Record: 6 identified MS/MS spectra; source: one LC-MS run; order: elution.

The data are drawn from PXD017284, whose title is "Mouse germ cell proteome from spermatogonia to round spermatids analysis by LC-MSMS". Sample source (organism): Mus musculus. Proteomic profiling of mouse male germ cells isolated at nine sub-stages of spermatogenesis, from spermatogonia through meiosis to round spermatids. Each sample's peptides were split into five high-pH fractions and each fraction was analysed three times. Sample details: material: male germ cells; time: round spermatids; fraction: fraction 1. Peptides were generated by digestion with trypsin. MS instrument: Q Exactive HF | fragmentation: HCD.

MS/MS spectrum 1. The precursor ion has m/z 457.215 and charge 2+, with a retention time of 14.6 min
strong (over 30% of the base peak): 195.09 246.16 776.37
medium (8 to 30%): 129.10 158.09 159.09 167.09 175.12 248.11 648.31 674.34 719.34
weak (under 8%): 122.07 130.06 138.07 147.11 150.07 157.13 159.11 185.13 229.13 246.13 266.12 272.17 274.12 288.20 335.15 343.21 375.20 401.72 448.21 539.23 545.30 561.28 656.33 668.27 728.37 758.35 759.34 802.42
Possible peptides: {"HGASWEAR": "very strong, 99%"}
Elemental formula: C39H56N14O12
Calculated monoisotopic mass: 912.4202 Da
Intensity explained: 75%
Cleavages seen: 7 of 7
Precursor neutral mass: 912.415 Da
Peak identities: 776.37 y7 | 195.09 b2 | 246.16 y2 | 175.12 y1 | 719.34 y6 | 648.31 y5 | 248.11 b3-H2O | 167.09 a2 | 158.09 y1-NH3 | 159.09 immonium W | 448.21 precursor-H2O(2+) | 266.12 b3 | 229.13 y2-NH3 | 668.27 b6 | 561.28 y4 | 759.34 y7-NH3 | 758.35 y7-H2O | 335.15 b4-H2O | 274.12 internal-SW | 375.20 y3 | 539.23 b5 | 246.13 internal-SW-CO

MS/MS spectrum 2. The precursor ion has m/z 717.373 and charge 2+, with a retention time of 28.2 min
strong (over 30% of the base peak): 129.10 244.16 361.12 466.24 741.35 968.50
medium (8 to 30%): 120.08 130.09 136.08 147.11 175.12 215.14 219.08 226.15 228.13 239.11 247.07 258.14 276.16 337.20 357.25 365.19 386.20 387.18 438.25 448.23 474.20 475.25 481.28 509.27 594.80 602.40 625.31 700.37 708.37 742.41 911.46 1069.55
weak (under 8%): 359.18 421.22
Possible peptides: {"GGIHTPEGPIAQEK": "very strong, 99%"}
Elemental formula: C62H100N18O21
Calculated monoisotopic mass: 1432.7310 Da
Intensity explained: 46%
Cleavages seen: 7 of 13
Precursor neutral mass: 1432.731 Da
Peak identities: 968.50 y9 | 466.24 b5 | 129.10 y1-H2O | 147.11 y1 | 365.19 b4 | 337.20 a4 | 742.41 y7 | 594.80 y11-H2O(2+) | 1069.55 y10 | 475.25 y4 | 130.09 y1-NH3 | 258.14 y2-H2O | 438.25 a5 | 708.37 precursor-H2O(2+) | 448.23 b5-H2O | 228.13 b3 | 386.20 y3-H2O | 276.16 y2 | 387.18 y3-NH3

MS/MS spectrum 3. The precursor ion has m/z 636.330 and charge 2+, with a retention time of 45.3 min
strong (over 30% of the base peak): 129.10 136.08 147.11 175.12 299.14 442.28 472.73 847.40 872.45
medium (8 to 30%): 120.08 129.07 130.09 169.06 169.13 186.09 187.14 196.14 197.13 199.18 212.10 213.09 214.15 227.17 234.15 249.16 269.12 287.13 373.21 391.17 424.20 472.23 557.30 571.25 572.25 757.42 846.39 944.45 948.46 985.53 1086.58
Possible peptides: {"GQTLDSIDPVAR": "very strong, 99%"}
Elemental formula: C53H90N16O20
Calculated monoisotopic mass: 1270.6517 Da
Intensity explained: 32%
Cleavages seen: 7 of 11
Precursor neutral mass: 1270.645 Da
Peak identities: 442.28 y4 | 872.45 y8 | 175.12 y1 | 757.42 y7 | 186.09 b2 | 1086.58 y10 | 269.12 b3-H2O | 169.06 b2-NH3 | 985.53 y9 | 287.13 b3 | 557.30 y5

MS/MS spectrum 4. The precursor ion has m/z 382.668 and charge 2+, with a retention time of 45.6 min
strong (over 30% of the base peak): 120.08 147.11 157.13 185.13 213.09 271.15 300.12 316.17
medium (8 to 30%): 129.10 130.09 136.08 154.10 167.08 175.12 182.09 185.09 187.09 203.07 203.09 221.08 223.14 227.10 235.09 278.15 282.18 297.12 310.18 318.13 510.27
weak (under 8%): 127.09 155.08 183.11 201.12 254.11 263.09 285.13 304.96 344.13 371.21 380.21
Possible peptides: {"LAMMPDS": "strong, 90%"}
Elemental formula: C31H53N7O11S2
Calculated monoisotopic mass: 763.3244 Da
Intensity explained: 41%
Cleavages seen: 4 of 6
Precursor neutral mass: 763.321 Da
Peak identities: 185.13 b2 | 316.17 b3 | 300.12 y3-H2O | 157.13 a2 | 318.13 y3 | 203.07 y2-H2O | 221.08 y2 | 344.13 internal-MPD

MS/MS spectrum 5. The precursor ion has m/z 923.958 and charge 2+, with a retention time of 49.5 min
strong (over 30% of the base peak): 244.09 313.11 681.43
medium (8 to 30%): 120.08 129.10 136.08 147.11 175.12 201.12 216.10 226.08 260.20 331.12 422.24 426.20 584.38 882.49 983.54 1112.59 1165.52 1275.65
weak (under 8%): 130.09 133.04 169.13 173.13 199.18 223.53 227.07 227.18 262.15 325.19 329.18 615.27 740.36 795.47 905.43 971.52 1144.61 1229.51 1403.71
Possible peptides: {"NESLQYETSNPPVQLK": "very strong, 99%"}
Elemental formula: C80H127N21O29
Calculated monoisotopic mass: 1845.9109 Da
Intensity explained: 82%
Cleavages seen: 12 of 15
Precursor neutral mass: 1845.901 Da
Peak identities: 681.43 y6 | 244.09 b2 | 313.11 b3-H2O | 129.10 y1-H2O | 1275.65 y11 | 426.20 b4-H2O | 1112.59 y10 | 331.12 b3 | 147.11 y1 | 983.54 y9 | 216.10 a2 | 422.24 internal-PPVQ | 136.08 immonium Y | 226.08 b2-H2O | 882.49 y8 | 584.38 y5 | 260.20 y2 | 201.12 internal-SL | 329.18 internal-SLQ | 130.09 y1-NH3 | 173.13 internal-SL-CO | 325.19 internal-PVQ | 1403.71 y12 | 227.07 b2-NH3 | 795.47 y7

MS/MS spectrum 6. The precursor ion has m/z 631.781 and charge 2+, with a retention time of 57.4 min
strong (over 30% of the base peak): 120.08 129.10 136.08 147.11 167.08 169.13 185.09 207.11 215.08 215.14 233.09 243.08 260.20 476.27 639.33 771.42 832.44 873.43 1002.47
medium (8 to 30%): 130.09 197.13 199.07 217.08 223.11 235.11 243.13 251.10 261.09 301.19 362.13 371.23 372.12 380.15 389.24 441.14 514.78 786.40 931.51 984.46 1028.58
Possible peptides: {"EMESFYSELK": "very strong, 99%"}
Elemental formula: C56H83N11O20S
Calculated monoisotopic mass: 1261.5537 Da
Intensity explained: 69%
Cleavages seen: 8 of 9
Precursor neutral mass: 1261.547 Da
Peak identities: 136.08 immonium Y | 233.09 a2 | 207.11 internal-SF-CO | 120.08 immonium F | 129.10 y1-H2O | 260.20 y2 | 639.33 y5 | 147.11 y1 | 476.27 y4 | 215.14 internal-EL-CO | 873.43 y7 | 243.08 b2-H2O | 1002.47 y8 | 130.09 y1-NH3 | 786.40 y6 | 217.08 internal-ES | 199.07 internal-ES-H2O | 243.13 internal-EL | 261.09 b2 | 371.23 y3-H2O | 362.13 a3 | 251.10 internal-YS | 984.46 y8-H2O | 223.11 internal-YS-CO | 235.11 internal-SF | 380.15 internal-YSE | 389.24 y3 | 372.12 b3-H2O